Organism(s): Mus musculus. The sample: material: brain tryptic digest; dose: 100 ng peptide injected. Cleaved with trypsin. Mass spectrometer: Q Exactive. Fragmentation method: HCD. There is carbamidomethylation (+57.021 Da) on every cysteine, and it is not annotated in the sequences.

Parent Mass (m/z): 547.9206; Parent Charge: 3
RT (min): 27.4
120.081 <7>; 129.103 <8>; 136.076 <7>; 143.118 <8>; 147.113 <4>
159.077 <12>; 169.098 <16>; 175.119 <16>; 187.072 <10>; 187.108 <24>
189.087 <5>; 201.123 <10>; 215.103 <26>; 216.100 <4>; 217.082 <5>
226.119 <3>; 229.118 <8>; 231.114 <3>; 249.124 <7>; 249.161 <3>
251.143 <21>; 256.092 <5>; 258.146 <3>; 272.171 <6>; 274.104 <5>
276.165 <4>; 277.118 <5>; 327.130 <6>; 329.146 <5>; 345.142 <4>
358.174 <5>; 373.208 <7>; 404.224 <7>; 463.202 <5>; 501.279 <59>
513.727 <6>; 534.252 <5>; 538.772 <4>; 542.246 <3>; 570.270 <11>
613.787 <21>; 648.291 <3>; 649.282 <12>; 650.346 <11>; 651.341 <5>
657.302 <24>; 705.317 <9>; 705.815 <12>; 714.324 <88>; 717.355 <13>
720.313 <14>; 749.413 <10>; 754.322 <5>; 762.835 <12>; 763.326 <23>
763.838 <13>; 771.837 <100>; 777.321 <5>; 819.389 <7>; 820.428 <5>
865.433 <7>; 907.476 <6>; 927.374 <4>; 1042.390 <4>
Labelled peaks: 771.837 = y(14)²⁺, 714.324 = y(13)²⁺, 501.279 = y(4), 215.103 = b(2), 187.108 = a(2), 657.302 = y(12)²⁺, 763.326 = y(14)-NH3²⁺, 251.143 = y(4)²⁺, 613.787 = y(11)²⁺, 175.119 = y(1), 705.815 = y(13)-NH3²⁺, 159.077 = int(TG), 762.835 = y(14)-H2O²⁺, 570.270 = y(10)²⁺, 201.123 = int(SL), 705.317 = y(13)-H2O²⁺, 404.224 = y(3), 513.727 = y(9)²⁺, 217.082 = int(SE), 329.146 = b(3), 463.202 = y(8)²⁺, 189.087 = int(SE-CO), 276.165 = y(2), 226.119 = int(PQ), 648.291 = y(12)-H2O²⁺, 542.246 = parent-NH3³⁺
Assignment: VDNSSLTGESEPQTR plus a sodium ion in place of a proton (+21.982 Da), site not determined
Confidence in the match: very likely, 90%
Measured neutral mass: 1640.740 Da